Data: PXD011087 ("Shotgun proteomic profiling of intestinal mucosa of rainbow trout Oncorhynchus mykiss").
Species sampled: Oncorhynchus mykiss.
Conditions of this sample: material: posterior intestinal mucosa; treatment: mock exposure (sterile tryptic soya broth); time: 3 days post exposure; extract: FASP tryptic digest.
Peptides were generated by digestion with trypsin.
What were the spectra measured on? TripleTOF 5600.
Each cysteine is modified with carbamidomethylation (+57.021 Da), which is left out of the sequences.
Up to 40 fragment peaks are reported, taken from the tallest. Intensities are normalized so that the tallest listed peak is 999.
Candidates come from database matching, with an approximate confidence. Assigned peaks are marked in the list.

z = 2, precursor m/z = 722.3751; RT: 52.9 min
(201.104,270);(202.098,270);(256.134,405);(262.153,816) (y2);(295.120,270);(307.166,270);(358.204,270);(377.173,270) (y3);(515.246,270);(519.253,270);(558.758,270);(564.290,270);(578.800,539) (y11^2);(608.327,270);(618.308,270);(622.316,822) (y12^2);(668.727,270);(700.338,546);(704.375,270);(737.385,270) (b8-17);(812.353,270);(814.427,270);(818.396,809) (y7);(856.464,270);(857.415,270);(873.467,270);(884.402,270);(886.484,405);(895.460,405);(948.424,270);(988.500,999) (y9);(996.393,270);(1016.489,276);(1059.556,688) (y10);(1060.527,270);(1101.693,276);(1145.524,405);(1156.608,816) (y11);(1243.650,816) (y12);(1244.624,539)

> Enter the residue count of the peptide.
It has 14 residues.

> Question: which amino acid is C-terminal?
Arginine, i.e. R.

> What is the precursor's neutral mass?
The value is 1442.736 Da, the product of (m/z − 1.00728) and 2.

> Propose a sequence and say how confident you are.
TVSPAGLQEAIDSR
Chance of being right: 99%
Other possibilities: none found

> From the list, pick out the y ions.
y2, y3, y7, y9, y10, y11 and y12.

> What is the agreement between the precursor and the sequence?
That is an error of -0.6 ppm, since the calculated m/z is 722.3755.